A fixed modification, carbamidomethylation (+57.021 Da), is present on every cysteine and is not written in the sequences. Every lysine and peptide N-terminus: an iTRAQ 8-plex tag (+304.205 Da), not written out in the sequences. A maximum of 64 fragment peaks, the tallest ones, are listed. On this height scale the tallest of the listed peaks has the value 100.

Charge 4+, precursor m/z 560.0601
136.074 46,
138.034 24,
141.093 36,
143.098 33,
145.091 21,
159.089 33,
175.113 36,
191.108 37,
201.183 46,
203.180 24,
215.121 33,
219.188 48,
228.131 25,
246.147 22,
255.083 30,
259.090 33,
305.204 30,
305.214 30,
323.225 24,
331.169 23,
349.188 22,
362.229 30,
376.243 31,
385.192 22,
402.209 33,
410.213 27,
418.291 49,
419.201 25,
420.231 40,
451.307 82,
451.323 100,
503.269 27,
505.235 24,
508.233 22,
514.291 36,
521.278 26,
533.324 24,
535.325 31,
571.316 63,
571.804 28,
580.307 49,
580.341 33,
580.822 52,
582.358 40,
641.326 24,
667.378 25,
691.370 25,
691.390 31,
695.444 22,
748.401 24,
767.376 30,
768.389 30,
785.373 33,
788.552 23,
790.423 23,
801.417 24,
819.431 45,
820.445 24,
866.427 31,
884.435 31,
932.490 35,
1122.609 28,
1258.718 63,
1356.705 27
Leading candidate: no confident match
Neutral mass: 2236.211 Da

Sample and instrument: The sample originates from Arachis hypogaea. Sample details: run type: fraction series; material: shell; extract: high-pH reversed-phase peptide fraction; itraq channels: mixed treatment conditions. Proteolysis: trypsin. Spectra were acquired on TripleTOF 5600.